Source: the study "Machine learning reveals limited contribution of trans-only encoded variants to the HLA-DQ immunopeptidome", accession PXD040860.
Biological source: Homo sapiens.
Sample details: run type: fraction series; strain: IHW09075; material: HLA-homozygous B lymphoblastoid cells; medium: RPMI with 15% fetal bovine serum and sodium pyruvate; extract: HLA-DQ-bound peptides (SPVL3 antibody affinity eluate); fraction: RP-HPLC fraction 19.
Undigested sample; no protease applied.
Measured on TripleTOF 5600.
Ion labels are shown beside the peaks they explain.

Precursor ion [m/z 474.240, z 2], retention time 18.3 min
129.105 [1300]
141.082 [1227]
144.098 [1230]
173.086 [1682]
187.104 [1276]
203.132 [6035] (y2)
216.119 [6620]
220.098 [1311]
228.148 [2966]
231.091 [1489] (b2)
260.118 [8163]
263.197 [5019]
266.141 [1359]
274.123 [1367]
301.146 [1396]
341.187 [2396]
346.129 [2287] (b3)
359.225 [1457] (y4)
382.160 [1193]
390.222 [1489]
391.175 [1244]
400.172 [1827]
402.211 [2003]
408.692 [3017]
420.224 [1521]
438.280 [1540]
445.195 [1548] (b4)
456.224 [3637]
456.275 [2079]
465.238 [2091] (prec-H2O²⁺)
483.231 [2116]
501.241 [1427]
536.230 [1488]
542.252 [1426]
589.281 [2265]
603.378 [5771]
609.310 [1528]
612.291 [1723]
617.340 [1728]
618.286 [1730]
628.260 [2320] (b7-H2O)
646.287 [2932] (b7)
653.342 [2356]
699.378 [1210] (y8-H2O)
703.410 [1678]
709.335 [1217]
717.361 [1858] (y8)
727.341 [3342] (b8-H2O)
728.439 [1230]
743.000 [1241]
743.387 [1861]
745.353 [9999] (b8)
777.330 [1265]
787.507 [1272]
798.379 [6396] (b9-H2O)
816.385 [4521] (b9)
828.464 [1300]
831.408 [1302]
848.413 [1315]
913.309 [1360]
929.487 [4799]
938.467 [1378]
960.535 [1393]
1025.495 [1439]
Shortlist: {"TEDVGSGVAL": 0.99}
Modifications: none
Elemental formula: C39H66N10O17
Bond coverage: 7 of 9
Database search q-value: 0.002
Protein's organism: Homo sapiens
Observed mass: 946.465 Da